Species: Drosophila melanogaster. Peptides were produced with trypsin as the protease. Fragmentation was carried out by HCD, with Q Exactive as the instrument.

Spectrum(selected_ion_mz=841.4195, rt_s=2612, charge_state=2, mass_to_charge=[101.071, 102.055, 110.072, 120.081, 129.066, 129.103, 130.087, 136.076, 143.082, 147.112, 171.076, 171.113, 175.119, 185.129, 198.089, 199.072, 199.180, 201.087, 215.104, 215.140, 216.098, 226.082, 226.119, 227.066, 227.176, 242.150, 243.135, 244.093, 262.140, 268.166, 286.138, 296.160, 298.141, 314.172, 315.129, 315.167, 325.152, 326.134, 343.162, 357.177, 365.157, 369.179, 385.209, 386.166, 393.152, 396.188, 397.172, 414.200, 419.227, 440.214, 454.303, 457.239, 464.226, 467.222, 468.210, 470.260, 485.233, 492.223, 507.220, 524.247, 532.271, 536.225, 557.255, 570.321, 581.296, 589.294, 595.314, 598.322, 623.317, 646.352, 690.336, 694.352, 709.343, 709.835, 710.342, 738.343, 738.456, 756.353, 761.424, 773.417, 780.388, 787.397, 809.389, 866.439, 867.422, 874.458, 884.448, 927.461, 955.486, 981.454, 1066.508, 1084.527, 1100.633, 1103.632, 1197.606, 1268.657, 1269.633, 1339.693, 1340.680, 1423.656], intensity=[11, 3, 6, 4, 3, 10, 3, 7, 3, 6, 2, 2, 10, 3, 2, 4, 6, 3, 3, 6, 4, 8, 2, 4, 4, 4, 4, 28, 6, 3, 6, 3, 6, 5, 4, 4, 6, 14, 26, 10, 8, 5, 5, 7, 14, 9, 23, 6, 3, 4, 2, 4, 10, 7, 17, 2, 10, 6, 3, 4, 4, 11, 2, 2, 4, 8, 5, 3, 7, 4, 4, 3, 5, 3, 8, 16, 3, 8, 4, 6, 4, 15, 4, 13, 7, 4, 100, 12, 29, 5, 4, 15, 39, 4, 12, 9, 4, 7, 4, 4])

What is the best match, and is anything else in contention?
QDVAALEAPPTGGNVDK (0.99)

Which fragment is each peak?
a1 (101.071) | imm E (102.055) | y1-18 (129.103) | y1-17 (130.087) | int. AA (143.082) | y1 (147.112) | int. VA (171.113) | int. AL (185.129) | int. EA (201.087) | int. DV (215.104) | int. LE-28 (215.140) | a2 (216.098) | b2-18 (226.082) | b2-17 (227.066) | int. VAA (242.150) | int. LE (243.135) | b2 (244.093) | y2 (262.140) | int. DVA (286.138) | int. PPT (296.160) | int. EAP (298.141) | int. ALE (314.172) | a3 (315.167) | b3-18 (325.152) | b3-17 (326.134) | b3 (343.162) | int. DVAA (357.177) | int. AALE (385.209) | int. GNVD (386.166) | b4-18 (396.188) | b4-17 (397.172) | b4 (414.200) | y4-18 (457.239) | b5-18 (467.222) | b5-17 (468.210) | b5 (485.233) | int. PPTGGN (524.247) | y5 (532.271) | a6 (570.321) | b6-17 (581.296) | y6 (589.294) | b6 (598.322) | y7 (690.336) | b7-18 (709.343) | b7-17 (710.342) | b8-18 (780.388) | y8 (787.397) | y9-18 (866.439) | y9-17 (867.422) | y9 (884.448) | y10 (955.486) | y11-18 (1066.508) | y11 (1084.527) | y12 (1197.606) | y13 (1268.657) | y14 (1339.693)

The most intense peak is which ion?
It is y9 at m/z 884.448: the last 9 residues (PPTGGNVDK), charge 1+.